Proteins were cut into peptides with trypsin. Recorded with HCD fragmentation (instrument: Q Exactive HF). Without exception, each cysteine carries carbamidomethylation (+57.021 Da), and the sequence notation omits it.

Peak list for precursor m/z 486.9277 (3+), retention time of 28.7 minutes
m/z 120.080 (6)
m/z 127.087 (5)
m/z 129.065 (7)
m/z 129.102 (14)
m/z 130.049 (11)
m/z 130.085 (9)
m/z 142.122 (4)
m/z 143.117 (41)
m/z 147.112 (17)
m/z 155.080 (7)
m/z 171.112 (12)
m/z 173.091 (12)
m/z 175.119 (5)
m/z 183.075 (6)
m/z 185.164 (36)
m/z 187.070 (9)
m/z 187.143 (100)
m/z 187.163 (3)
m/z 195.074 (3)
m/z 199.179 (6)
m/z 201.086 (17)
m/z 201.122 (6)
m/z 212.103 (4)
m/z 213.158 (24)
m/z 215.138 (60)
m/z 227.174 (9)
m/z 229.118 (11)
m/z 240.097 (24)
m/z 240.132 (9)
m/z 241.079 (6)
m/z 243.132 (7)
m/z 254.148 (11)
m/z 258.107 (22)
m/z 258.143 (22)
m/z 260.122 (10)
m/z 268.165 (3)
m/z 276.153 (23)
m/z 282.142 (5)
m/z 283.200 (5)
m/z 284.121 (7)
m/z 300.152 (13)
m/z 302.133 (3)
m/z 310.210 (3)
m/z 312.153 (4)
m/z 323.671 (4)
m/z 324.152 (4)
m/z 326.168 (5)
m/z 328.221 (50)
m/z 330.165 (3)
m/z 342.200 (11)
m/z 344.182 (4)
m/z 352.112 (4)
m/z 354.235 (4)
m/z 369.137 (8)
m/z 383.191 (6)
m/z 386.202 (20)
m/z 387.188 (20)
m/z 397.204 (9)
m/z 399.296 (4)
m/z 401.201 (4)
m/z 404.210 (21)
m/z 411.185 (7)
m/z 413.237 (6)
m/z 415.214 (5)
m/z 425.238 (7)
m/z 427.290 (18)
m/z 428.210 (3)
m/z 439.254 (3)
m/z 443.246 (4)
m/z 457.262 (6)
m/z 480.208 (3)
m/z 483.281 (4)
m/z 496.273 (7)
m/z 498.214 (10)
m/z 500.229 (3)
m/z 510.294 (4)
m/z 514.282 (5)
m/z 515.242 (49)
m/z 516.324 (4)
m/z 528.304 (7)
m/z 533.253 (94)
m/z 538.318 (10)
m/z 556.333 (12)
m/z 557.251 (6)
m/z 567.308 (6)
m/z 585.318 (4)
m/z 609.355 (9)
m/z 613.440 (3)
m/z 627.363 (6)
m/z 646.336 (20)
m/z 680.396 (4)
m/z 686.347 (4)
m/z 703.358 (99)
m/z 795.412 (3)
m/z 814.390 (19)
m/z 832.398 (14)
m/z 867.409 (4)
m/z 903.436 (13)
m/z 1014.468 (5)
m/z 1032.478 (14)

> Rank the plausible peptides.
TLLVEAEGIEQEK
Conf.: 99%

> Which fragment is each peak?
129.10	y1-18
130.09	y1-17
143.12	int(GI-28)
147.11	y1
171.11	int(GI)
173.09	int(EA-28)
183.08	int(EA-18)
185.16	int(LV-28)
187.07	int(EG)
187.14	a2
199.18	int(LL-28)
201.09	int(EA)
201.12	int(VE-28)
213.16	int(LV)
215.14	b2
227.17	int(LL)
229.12	int(VE)
240.10	int(EQ-18)
243.13	int(IE)
258.11	int(EQ)
258.14	y2-18
276.15	y2
282.14	int(VEA-18)
300.15	int(VEA)
310.21	b3-18
323.67	y5^2
328.22	b3
342.20	int(LVE)
386.20	y3-18
387.19	y3-17
399.30	a4
404.21	y3
413.24	int(LVEA)
427.29	b4
428.21	int(GIEQ)
500.23	int(IEQE)
515.24	y4-18
533.25	y4
538.32	b5-18
556.33	b5
609.36	b6-18
627.36	b6
646.34	y5
703.36	y6
795.41	b8-18
814.39	y7-18
832.40	y7
903.44	y8
1014.47	y9-18
1032.48	y9

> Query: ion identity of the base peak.
m/z 187.143 is assigned as a2, that is, the first 2 residues (TL), charge 1+, minus CO.